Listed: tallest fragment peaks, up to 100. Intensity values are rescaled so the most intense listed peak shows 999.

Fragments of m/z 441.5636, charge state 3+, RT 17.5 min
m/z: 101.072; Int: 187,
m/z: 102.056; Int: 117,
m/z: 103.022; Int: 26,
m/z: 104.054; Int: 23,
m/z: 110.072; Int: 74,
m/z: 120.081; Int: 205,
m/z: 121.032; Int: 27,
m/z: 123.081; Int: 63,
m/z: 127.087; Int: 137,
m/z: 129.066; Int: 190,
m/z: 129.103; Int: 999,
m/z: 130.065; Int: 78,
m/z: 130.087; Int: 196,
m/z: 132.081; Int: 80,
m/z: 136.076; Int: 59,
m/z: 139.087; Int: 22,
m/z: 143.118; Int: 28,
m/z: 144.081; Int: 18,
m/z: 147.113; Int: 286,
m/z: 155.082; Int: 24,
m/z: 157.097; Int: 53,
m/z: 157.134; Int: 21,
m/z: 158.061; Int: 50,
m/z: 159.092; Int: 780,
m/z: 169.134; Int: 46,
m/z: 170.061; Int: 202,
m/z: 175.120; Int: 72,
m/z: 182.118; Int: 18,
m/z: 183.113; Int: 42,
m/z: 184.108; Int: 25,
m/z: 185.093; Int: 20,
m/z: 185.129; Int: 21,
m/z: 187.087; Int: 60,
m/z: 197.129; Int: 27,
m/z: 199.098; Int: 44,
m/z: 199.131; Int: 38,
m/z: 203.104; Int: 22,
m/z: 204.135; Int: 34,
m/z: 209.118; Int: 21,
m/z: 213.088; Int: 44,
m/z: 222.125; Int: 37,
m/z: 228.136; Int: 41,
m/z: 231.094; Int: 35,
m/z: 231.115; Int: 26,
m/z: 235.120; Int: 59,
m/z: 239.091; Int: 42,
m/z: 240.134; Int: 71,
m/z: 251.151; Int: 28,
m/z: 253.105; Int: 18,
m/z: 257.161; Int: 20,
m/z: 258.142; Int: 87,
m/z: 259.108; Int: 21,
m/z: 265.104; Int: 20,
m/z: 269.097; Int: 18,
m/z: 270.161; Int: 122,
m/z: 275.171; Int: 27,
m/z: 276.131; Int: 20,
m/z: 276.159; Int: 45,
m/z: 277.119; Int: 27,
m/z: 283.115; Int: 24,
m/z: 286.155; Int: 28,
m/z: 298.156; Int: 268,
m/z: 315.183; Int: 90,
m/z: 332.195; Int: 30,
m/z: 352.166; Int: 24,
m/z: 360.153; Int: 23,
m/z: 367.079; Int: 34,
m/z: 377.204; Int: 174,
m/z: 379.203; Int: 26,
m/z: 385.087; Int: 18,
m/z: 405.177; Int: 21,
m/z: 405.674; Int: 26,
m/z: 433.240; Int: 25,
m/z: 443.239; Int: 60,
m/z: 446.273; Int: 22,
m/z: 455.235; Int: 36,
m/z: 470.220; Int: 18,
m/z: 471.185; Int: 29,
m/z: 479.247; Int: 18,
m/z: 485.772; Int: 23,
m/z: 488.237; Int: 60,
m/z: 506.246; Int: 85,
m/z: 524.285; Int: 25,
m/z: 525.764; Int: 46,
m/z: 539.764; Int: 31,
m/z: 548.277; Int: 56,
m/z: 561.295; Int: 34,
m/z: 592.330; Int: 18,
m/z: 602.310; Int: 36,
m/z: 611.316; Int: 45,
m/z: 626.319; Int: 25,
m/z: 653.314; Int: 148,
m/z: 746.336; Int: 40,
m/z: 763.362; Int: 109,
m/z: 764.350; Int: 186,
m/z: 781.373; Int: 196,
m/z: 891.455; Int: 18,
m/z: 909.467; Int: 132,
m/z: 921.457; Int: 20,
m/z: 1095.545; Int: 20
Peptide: AGVWKQFETEK
Assignment confidence: 99%
Modifications: none
Theoretical neutral mass: 1321.6667 Da
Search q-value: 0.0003
Source protein: Small ribosomal subunit protein bS16 (rpsP, A0A0K2GGK0)
Ion assignments:
  147.113 y1 +K
  276.159 y2 +E
  377.204 y3 +T
  506.246 y4 +E
  653.314 y5 +F
  781.373 y6 +Q
  909.467 y7 +K
  455.235 y7 2+
  1095.545 y8 +W
  548.277 y8 2+
  626.319 y10 2+ +GV
  129.066 b2 +AG
  228.136 b3 +V
  129.103 y1-H2O
  130.087 y1-NH3
  258.142 y2-H2O
  488.237 y4-H2O
  763.362 y6-H2O
  764.350 y6-NH3
  891.455 y7-H2O
  539.764 y8-NH3 2+
  101.072 a2
  157.097 internal-GV
  257.161 internal-KQ
  259.108 internal-FE-H2O
  277.119 internal-FE
  286.155 internal-VW
  315.183 internal-WK
  405.177 internal-QFE
  443.239 internal-WKQ
  102.056 imm. E
  120.081 imm. F
  159.092 imm. W

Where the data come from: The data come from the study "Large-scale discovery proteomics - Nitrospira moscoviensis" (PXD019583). The sample was taken from Nitrospira moscoviensis. Experimental condition: strain: M-1; genome: NZ_CP011801.1; material: cells; medium: NOB mineral salts medium with nitrite; setting: membrane bioreactor, steady state; extract: membrane protein fraction (DDM solubilised). Cleaved with trypsin. MS used: Q Exactive.